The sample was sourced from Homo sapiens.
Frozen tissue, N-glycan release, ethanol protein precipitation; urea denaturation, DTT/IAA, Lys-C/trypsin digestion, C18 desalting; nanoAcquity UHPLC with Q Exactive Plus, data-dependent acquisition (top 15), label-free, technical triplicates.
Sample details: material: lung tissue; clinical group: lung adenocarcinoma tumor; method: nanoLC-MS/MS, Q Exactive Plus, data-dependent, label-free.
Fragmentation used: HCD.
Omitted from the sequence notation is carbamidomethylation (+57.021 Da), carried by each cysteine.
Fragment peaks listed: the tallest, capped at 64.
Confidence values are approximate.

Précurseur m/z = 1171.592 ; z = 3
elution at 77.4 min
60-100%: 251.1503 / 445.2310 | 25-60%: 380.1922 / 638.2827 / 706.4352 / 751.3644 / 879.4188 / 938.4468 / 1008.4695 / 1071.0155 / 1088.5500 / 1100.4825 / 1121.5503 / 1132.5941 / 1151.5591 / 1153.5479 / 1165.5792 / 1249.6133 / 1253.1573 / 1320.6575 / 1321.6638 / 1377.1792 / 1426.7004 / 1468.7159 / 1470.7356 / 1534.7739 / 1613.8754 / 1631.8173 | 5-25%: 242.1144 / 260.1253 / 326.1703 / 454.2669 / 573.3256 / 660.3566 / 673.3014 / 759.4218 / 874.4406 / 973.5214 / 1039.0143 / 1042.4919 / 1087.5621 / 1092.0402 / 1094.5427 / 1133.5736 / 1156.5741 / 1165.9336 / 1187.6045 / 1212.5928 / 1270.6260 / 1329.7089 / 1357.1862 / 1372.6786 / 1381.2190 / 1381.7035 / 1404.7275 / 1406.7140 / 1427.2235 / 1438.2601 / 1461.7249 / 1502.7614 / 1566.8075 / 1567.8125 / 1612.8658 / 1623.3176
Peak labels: {"445.2310": "y(4)", "573.3256": "y(5) +K", "660.3566": "y(6) +S", "759.4218": "y(7) +V", "874.4406": "y(8) +D", "973.5214": "y(9) +V", "1088.5500": "y(10) +D", "1566.8075": "y(14)", "1132.5941": "y(20)++", "1253.1573": "y(22)++ +LQ", "1381.7035": "y(24)++ +QE", "1438.2601": "y(25)++ +I", "1502.7614": "y(26)++ +E", "1631.8173": "y(28)++ +EE", "251.1503": "b(2) +LH", "380.1922": "b(3) +E", "638.2827": "b(5) +EE", "751.3644": "b(6) +I", "879.4188": "b(7) +Q", "1008.4695": "b(8) +E", "1121.5503": "b(9) +L", "1249.6133": "b(10) +Q", "1320.6575": "b(11) +A", "1042.4919": "b(17)++", "1092.0402": "b(18)++ +V", "1156.5741": "b(19)++ +Q[Deamidated]", "1270.6260": "b(21)++ +ID", "1427.2235": "b(24)++ +VDV", "1470.7356": "b(25)++ +S", "1534.7739": "b(26)++ +K", "1187.6045": "y(21)-H2O++", "1372.6786": "y(24)-H2O++", "1623.3176": "y(28)-NH3++", "1461.7249": "b(25)-H2O++", "1165.5792": "p-H2O+++", "326.1703": "internal-PDL", "454.2669": "internal-KPDL", "1321.6638": "b(11) isotope", "1567.8125": "y(14) isotope"}
Matches:
1. LHEEEIQELQAQIQEQHVQ[Deamidated]IDVDVSKPDLT, weak, 55%
2. LHEEEIQELQAQIQEQHVQIDVDVSKPDLT selected as M+1, very weak, 15%
3. LHEEEIQELQAQIQ[Deamidated]EQHVQIDVDVSKPDLT, very weak, 5%
4. LHEEEIQELQAQIQEQ[Deamidated]HVQIDVDVSKPDLT, very weak, 5%